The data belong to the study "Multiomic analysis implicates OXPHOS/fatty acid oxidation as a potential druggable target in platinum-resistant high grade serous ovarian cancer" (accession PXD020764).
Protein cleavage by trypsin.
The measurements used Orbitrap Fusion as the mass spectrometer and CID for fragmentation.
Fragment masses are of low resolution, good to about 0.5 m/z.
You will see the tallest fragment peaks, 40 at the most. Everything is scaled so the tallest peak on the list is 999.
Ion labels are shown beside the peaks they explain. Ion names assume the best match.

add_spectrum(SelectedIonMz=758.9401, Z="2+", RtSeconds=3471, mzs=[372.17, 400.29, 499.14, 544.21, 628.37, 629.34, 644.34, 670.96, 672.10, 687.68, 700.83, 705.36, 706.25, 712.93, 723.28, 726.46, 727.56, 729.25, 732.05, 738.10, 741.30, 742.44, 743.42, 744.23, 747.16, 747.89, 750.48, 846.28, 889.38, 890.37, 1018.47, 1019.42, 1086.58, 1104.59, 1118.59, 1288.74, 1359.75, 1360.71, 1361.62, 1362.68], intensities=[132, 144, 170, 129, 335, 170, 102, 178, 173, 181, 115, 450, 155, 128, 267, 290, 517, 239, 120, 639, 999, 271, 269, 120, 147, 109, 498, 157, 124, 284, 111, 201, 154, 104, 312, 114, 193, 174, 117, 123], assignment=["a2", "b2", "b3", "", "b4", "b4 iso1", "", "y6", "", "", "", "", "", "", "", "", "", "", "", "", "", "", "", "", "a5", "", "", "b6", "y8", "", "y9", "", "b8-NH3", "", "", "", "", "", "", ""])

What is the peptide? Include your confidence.
(+229.16)-GIVEFASK(+42.01)PAAR, probability 0.99